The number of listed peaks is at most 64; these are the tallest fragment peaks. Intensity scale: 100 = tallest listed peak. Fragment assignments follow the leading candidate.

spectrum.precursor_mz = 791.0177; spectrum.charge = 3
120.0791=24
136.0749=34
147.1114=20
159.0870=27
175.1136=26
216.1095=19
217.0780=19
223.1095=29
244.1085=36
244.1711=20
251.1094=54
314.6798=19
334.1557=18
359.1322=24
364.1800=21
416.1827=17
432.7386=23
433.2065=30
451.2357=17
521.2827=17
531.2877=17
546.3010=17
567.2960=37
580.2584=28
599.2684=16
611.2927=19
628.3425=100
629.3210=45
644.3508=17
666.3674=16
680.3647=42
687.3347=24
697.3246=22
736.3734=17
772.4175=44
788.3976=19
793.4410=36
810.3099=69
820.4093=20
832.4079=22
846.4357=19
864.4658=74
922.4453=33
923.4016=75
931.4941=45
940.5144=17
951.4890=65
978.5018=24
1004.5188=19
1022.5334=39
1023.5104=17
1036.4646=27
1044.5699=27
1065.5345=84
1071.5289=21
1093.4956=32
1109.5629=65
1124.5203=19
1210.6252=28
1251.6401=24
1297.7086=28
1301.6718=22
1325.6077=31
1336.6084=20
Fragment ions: 147.1114: y1 +K, 567.2960: y4 +C(+57.02)FL, 666.3674: y5 +V, 864.4658: y7 +PT, 432.7386: y7(2+), 951.4890: y8 +S, 1022.5334: y9 +A, 1109.5629: y10 +S, 1210.6252: y11 +T, 364.1800: b3 +SYL, 697.3246: b6 +SM(+15.99)V, 1004.5188: y9-H2O, 433.2065: b4-H2O, 223.1095: a2, 120.0791: F immonium, 136.0749: Y immonium
Assignment: SYLSM(+15.99)VGSC(+57.02)C(+57.02)TSASPTVC(+57.02)FLK, 99%
Elemental formula: C99H159N25O34S4
Theoretical neutral mass: 2370.0364 Da
Precursor mass error: -2.2 ppm
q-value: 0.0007
Source protein: Vitamin D-binding protein (GC, P02774)
Protein positions: 181-201
Organism: Homo sapiens
Neutral mass: 2370.031 Da
Residues whose order the peaks leave open: S1-L3, S4-V6, G7-C10, P15-T16, C18-L20

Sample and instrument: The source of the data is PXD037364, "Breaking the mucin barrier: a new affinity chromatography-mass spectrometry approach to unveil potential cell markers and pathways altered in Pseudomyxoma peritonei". The study's record names Homo sapiens and Trypanosoma cruzi cruzi. Proteolysis: trypsin. Which instrument? TripleTOF 6600.